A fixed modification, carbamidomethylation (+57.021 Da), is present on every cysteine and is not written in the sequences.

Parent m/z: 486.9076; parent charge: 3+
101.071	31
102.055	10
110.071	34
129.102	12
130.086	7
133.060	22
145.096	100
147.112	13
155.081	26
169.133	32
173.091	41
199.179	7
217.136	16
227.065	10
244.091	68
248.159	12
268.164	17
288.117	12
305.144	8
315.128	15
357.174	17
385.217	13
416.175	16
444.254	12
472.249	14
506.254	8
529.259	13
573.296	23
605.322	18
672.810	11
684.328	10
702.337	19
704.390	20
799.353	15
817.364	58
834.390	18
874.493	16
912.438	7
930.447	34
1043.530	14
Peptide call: TADQLLDETSHTK, 99%
Modifications: none | Monoisotopic mass: 1457.6998 Da | Intensity explained: 75% | Bond coverage: 11 of 12 | From protein: Envoplakin-like (LOC115575925, A0A671U1Y1) | Organism: Sparus aurata | Order taken from the database: T1-A2
Peak assignments: 145.096 a2, 244.091 internal-DQ, 817.364 y7, 173.091 b2, 930.447 y8, 110.071 imm. H, 101.071 imm. Q, 155.081 b2-18, 573.296 y5, 702.337 y6, 357.174 internal-DQL, 416.175 b4, 799.353 y7-18, 315.128 internal-ADQ, 472.249 y4, 1043.530 y9, 385.217 y3, 529.259 b5, 147.112 y1, 129.102 y1-18, 248.159 y2, 288.117 b3, 102.055 imm. E, 684.328 y6-18, 130.086 y1-17, 912.438 y8-18

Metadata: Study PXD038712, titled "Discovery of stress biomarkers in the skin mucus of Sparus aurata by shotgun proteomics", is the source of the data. The sample was obtained from Sparus aurata. Sample details: material: skin mucus; treatment: hypoxia. Enzymatic digestion was performed using trypsin. MS/MS acquired on Q Exactive.